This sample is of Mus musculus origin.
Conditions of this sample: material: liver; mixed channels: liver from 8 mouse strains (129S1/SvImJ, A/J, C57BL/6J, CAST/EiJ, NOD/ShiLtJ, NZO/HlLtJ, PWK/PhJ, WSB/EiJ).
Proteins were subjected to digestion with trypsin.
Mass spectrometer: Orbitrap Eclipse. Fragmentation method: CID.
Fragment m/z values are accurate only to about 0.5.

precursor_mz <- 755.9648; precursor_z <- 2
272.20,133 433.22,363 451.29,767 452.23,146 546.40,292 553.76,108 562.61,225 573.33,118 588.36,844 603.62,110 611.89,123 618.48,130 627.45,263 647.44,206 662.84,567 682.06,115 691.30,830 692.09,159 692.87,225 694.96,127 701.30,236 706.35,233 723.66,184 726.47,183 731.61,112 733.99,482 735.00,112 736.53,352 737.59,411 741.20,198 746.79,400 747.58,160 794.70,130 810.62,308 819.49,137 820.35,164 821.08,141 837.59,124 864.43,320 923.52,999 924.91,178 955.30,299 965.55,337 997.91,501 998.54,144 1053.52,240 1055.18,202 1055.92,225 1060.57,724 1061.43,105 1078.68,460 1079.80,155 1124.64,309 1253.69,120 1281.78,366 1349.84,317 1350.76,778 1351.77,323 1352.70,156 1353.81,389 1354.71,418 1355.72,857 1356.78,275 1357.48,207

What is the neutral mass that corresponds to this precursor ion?
1509.915 Da [(m/z − 1.00728) × 2].

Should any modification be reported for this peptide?
Yes, this peptide carries a TMTpro tag on the N-terminus and a TMTpro tag on K7.

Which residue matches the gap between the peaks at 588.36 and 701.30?
For a gap of 112.94, the match is leucine or isoleucine (L/I), with residue mass 113.08.

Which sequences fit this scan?
[TMTpro]-QLTYIHK[TMTpro] (firm)

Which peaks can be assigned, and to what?
433.22 b1 | 451.29 y1 | 452.23 y1 isotope | 546.40 b2 | 588.36 y2 | 647.44 b3 | 701.30 y3 | 746.79 parent-18^2+ | 864.43 y4 | 923.52 b5 | 965.55 y5 | 1060.57 b6 | 1061.43 b6 isotope | 1078.68 y6 | 1079.80 y6 isotope

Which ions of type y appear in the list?
y1, y2, y3, y4, y5 and y6.

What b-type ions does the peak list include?
b1, b2, b3, b5 and b6.

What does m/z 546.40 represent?
You are looking at b2 at m/z 546.40, which corresponds to the first 2 residues (QL), charge 1+.